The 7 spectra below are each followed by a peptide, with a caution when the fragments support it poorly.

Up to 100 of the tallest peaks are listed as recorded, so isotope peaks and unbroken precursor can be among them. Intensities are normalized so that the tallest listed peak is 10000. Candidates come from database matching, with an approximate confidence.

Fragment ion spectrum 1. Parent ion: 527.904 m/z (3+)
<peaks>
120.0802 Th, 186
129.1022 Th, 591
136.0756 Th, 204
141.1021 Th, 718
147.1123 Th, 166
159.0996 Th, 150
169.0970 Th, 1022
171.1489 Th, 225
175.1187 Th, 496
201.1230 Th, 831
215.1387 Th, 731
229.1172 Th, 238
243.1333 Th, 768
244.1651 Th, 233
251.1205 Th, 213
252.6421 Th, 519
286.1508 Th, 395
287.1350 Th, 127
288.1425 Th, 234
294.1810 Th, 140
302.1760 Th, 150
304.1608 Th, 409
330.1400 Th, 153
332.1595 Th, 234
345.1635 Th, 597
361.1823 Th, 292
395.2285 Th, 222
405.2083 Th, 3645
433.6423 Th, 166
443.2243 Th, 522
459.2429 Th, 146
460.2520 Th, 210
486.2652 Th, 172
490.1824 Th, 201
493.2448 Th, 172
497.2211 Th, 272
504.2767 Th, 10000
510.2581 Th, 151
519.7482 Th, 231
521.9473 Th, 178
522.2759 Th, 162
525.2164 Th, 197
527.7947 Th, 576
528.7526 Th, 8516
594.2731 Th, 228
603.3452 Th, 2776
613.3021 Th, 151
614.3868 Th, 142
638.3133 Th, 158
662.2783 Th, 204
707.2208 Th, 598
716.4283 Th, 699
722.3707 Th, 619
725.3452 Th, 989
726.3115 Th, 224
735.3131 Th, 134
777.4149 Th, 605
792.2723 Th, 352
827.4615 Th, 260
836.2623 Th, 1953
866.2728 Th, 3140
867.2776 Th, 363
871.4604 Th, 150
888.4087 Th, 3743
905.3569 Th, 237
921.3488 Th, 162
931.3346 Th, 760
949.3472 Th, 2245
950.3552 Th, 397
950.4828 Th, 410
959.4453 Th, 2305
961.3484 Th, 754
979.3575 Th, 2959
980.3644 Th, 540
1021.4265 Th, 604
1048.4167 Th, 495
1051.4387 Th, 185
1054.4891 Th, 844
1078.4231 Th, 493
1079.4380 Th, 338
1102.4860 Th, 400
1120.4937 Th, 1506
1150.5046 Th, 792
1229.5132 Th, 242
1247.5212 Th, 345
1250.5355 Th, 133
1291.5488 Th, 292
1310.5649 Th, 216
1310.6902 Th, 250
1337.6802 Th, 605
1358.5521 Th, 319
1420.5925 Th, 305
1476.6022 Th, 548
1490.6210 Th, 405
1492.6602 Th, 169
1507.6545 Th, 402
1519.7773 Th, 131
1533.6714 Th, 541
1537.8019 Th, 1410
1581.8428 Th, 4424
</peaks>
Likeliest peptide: IEESPGAELVVTER, carrying an iron(III) ion in place of three protons (+52.911 Da) at an undetermined site (0.90)
Source protein: Programmed cell death protein 1 (Pdcd1, Q02242); Protein positions: 134-147; Taxon: Mus musculus
Labelled peaks: 175.1187 y1, 201.1230 internal VT, 215.1387 a2, 243.1333 b2, 252.6421 y4^2+, 286.1508 y2-H2O, 287.1350 y2-NH3, 302.1760 y5^2+, 304.1608 y2, 405.2083 y3, 486.2652 y4-H2O, 504.2767 y4, 603.3452 y5, 716.4283 y6, 866.2728 b8, 867.2776 b8 13C, 961.3484 b9-H2O, 979.3575 b9, 980.3644 b9 13C, 1078.4231 b10

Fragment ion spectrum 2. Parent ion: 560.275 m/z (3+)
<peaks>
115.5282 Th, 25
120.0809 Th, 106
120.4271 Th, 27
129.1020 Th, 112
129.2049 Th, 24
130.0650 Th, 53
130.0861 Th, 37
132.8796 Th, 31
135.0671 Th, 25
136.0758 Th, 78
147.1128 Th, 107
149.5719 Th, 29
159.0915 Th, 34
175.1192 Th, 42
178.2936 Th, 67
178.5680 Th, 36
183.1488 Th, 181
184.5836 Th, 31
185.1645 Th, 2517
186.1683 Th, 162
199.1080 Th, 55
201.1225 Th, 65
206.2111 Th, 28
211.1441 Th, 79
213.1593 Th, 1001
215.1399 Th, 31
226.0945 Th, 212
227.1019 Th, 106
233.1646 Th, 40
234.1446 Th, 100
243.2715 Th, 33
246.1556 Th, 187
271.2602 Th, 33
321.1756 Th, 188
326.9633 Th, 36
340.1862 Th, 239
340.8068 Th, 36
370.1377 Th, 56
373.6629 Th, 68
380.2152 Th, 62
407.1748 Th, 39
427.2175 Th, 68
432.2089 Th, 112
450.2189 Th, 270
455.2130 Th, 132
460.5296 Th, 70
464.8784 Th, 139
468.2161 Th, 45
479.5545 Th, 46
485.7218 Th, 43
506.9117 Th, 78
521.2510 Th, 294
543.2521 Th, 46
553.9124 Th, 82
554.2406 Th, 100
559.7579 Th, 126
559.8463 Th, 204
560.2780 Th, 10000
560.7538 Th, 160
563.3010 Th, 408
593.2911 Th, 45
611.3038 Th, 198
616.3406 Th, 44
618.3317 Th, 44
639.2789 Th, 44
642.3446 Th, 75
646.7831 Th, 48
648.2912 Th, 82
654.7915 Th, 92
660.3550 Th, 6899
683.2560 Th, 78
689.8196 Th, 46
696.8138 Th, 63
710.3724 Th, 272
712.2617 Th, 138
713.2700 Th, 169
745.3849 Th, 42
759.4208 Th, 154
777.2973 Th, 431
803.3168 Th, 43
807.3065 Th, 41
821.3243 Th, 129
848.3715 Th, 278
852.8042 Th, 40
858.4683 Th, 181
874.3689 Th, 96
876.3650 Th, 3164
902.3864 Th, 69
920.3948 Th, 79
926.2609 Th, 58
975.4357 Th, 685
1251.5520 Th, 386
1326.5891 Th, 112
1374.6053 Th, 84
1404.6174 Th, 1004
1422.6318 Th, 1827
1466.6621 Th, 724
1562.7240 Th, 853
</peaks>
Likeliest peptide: LVPELDTVVPLESSK, carrying an iron(III) ion in place of three protons (+52.911 Da) at an undetermined site (0.90)
Source protein: Propionyl-CoA carboxylase beta chain, mitochondrial (Pccb, Q99MN9); Protein positions: 300-314; Taxon: Mus musculus
Labelled peaks: 129.1020 y1-H2O, 130.0861 y1-NH3, 147.1128 y1, 183.1488 internal PL-CO, 185.1645 a2, 186.1683 a2 13C, 201.1225 internal TV, 211.1441 internal PL, 213.1593 b2, 234.1446 y2, 321.1756 y3, 340.1862 internal PLE, 380.2152 y7^2+, 427.2175 internal PLES, 432.2089 y4-H2O, 450.2189 y4, 560.2780 prec^3+, 563.3010 y5, 642.3446 y6-H2O, 660.3550 y6, 759.4208 y7, 803.3168 b7-H2O, 821.3243 b7, 902.3864 b8-H2O, 920.3948 b8, 1466.6621 y13

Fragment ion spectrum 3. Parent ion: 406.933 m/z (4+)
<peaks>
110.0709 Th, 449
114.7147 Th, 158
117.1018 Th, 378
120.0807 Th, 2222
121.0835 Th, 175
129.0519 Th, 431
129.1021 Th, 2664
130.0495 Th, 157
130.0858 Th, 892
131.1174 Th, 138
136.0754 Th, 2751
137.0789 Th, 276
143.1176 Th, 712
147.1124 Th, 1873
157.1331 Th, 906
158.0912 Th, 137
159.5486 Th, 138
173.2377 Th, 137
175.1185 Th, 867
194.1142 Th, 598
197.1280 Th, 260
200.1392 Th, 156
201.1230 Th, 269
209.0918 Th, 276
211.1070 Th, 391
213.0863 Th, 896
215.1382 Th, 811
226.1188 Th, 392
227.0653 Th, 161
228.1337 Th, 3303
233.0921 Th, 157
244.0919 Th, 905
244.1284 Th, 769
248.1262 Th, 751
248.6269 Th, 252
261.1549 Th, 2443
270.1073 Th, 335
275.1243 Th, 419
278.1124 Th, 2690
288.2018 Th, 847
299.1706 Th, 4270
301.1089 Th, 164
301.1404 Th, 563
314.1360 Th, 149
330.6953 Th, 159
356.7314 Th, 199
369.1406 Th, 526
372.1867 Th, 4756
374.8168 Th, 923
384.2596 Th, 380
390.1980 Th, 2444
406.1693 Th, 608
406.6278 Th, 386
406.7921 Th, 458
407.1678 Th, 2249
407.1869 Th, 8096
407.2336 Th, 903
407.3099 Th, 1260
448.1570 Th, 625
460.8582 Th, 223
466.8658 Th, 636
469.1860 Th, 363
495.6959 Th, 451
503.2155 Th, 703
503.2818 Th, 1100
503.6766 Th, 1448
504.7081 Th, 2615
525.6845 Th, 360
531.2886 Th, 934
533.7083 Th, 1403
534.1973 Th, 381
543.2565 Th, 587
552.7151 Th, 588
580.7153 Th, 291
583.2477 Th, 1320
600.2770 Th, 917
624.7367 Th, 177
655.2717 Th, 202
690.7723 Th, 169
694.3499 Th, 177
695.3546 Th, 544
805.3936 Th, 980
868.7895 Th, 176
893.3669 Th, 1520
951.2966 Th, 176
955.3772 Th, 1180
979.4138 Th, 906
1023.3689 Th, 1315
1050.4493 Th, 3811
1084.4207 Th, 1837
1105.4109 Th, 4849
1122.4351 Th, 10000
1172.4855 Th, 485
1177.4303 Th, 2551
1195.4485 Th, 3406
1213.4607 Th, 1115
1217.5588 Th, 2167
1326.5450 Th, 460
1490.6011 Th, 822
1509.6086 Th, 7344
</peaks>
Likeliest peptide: VQALEEANNDLENK and a calcium ion in place of two protons (+37.947 Da), position not fixed by the fragments (0.90)
Source protein: Keratin, type I cytoskeletal 9 (KRT9, P35527); Protein positions: 171-184; Taxon: Homo sapiens
Labelled peaks: 129.1021 y1-H2O, 130.0858 y1-NH3, 147.1124 y1, 200.1392 a2, 211.1070 b2-NH3, 228.1337 b2, 244.0919 internal EN, 244.1284 y2-NH3, 261.1549 y2, 299.1706 b3, 372.1867 y3-H2O, 390.1980 y3, 469.1860 y8-H2O^2+, 503.2818 y4, 533.7083 y9-H2O^2+, 534.1973 y9-NH3^2+, 955.3772 y8, 1084.4207 y9, 1105.4109 b10-NH3, 1122.4351 b10, 1195.4485 y10-H2O, 1213.4607 y10, 1326.5450 y11

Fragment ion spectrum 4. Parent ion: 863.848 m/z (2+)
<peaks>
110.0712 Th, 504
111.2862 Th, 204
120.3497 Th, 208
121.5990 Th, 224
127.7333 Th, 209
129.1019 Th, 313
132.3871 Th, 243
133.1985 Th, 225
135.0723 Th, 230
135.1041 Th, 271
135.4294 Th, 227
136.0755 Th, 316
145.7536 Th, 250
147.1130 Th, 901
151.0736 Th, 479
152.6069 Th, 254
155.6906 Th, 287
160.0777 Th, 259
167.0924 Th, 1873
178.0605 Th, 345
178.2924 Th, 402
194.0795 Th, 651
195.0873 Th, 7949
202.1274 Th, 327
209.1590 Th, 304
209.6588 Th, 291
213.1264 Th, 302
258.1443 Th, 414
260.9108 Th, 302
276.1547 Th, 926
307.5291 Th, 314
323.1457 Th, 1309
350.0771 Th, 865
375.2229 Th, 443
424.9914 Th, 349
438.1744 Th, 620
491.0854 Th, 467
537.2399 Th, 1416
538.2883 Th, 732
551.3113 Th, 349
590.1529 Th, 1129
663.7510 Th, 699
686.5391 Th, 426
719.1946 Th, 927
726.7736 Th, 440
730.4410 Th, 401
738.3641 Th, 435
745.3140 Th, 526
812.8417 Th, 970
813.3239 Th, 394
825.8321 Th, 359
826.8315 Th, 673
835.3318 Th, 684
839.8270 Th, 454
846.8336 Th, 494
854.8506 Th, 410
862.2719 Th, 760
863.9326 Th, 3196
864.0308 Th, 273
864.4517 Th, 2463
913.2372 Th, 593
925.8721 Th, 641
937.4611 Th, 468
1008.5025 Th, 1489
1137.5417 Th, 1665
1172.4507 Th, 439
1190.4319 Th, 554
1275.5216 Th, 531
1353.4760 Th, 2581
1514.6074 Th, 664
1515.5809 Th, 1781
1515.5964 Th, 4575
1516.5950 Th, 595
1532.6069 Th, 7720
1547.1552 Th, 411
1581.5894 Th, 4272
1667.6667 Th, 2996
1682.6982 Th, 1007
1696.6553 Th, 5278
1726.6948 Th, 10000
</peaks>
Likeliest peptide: GHQDVEAAQAEYVEK + an iron(III) ion in place of three protons (+52.911 Da) (site open) (0.90)
Source protein: Propionyl-CoA carboxylase beta chain, mitochondrial (Pccb, Q99MN9); Protein positions: 477-491; Taxon: Mus musculus
Labelled peaks: 110.0712 Imm-H, 129.1019 y1-H2O, 136.0755 Imm-Y, 147.1130 y1, 167.0924 a2, 195.0873 b2, 258.1443 y2-H2O, 276.1547 y2, 323.1457 b3, 375.2229 y3, 491.0854 b4, 538.2883 y4, 590.1529 b5, 719.1946 b6, 738.3641 y6, 835.3318 y14^2+, 937.4611 y8, 1008.5025 y9, 1137.5417 y10, 1514.6074 y13-H2O, 1515.5809 y13-NH3, 1516.5950 y13-NH3 13C, 1532.6069 y13, 1726.6948 prec

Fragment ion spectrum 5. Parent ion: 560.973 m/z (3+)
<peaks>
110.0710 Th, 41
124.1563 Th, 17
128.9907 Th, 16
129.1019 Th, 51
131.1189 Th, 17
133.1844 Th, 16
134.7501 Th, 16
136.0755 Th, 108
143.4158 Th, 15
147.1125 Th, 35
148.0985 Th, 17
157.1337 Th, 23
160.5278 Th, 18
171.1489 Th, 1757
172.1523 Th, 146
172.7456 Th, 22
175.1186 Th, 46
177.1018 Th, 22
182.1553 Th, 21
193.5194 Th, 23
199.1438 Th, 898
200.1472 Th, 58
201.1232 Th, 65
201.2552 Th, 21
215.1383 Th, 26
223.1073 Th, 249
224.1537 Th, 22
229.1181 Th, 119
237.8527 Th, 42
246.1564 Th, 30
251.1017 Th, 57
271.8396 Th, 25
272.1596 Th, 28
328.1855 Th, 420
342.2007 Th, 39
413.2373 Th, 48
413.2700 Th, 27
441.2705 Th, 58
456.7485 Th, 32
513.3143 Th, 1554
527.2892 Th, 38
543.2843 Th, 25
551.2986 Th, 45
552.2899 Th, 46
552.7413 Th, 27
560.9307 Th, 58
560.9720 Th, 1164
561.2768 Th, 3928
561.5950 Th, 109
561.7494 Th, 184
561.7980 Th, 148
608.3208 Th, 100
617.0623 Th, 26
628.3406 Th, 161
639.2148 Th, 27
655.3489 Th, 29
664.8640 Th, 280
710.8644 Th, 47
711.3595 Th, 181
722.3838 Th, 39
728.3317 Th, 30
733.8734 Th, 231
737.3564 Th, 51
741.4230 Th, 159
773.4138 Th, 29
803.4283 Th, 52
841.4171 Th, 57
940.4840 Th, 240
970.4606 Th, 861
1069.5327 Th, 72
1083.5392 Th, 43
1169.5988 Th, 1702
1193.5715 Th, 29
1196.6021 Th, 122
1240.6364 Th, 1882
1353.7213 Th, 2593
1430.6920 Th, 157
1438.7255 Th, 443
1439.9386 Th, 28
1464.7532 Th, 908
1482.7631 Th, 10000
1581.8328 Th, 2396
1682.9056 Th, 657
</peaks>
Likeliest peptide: none found

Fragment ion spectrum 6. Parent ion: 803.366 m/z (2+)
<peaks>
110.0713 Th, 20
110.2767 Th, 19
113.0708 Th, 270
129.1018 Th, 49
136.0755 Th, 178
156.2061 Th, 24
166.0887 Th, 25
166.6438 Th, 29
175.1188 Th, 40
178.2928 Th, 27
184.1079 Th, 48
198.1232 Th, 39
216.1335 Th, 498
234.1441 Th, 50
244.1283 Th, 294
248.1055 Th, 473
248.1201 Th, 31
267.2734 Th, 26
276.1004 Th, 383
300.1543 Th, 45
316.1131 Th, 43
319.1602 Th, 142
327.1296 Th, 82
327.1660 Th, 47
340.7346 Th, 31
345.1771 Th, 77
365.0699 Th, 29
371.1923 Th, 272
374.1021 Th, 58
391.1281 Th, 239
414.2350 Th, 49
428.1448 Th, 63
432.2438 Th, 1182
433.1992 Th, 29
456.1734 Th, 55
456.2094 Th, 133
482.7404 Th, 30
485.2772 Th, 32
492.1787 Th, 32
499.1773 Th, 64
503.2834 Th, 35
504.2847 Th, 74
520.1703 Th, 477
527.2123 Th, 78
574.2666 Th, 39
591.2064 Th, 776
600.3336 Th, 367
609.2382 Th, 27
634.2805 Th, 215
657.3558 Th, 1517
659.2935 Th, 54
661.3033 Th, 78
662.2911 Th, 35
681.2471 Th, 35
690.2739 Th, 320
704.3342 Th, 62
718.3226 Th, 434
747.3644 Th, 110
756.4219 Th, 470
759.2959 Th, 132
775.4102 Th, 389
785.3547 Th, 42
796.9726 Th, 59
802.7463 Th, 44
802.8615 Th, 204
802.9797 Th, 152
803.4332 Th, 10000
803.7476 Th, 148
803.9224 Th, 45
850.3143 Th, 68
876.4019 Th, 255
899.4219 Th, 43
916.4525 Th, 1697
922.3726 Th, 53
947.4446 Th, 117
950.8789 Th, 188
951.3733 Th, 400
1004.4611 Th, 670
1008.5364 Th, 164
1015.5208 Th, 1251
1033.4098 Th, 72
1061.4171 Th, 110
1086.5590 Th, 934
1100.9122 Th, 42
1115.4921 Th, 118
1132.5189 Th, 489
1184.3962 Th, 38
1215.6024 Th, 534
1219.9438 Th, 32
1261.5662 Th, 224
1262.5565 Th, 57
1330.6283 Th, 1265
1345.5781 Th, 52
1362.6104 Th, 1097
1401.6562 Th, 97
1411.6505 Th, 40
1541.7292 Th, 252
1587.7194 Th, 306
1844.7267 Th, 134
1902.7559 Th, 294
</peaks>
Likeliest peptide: (+57.02)-M(+15.99)ADEAVC(+57.02)VGPAPTSK (0.90)
Source protein: Propionyl-CoA carboxylase alpha chain, mitochondrial (Pcca, Q91ZA3); Protein positions: 101-115; Taxon: Mus musculus; Order not shown by the fragments: P12-T13, S14-K15
Labelled peaks: 129.1018 y1-H2O, 216.1335 y2-H2O, 234.1441 y2, 248.1055 a2, 276.1004 b2, 300.1543 internal EAV, 316.1131 internal ADE, 327.1296 b3-CH4SO, 391.1281 b3, 414.2350 y4-H2O, 432.2438 y4, 456.1734 b4-CH4SO, 503.2834 y5, 520.1703 b4, 527.2123 b5-CH4SO, 591.2064 b5, 600.3336 y6, 657.3558 y7, 690.2739 b6, 756.4219 y8, 899.4219 y9-NH3, 916.4525 y9, 1015.5208 y10, 1086.5590 y11, 1215.6024 y12, 1330.6283 y13, 1401.6562 y14

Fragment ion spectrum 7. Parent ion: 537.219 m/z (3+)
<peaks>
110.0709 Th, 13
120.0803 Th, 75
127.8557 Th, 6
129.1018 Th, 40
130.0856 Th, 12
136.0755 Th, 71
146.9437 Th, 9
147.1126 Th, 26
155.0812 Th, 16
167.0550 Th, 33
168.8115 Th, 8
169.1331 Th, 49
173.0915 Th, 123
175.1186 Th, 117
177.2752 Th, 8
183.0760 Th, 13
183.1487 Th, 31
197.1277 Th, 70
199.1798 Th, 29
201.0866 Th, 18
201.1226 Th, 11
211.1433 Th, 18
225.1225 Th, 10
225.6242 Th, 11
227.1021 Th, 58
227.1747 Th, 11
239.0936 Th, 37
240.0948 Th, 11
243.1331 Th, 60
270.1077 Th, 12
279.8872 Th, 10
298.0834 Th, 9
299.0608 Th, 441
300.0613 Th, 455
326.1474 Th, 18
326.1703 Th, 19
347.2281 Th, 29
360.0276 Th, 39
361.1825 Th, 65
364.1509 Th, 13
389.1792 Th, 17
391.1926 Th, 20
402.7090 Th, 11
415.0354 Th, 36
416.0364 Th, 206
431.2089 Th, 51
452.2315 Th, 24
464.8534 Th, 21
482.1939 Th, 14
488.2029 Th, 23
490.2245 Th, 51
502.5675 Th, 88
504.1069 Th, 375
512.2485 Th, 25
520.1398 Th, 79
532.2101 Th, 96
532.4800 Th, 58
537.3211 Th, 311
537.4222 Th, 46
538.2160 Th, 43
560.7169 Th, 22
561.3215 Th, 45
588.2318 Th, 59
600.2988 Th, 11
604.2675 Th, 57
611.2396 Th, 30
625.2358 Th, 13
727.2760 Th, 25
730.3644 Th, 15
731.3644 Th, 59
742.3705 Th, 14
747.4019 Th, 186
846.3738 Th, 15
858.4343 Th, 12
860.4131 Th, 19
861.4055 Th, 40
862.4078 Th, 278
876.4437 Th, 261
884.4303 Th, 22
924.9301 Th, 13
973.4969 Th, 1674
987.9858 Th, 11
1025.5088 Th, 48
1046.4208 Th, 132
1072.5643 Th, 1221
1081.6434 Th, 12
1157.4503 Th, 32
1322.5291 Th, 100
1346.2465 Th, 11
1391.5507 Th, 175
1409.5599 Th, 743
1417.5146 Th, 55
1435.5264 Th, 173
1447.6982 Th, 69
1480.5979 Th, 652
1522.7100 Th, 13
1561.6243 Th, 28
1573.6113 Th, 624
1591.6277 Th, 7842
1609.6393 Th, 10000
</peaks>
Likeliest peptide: unknown

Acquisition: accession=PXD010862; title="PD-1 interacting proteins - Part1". The sample is from Mus musculus. The peptides come from proteins digested with trypsin. Measured on Orbitrap Fusion Lumos. Fragments with a clear isotope pattern were recalculated as singly charged ions.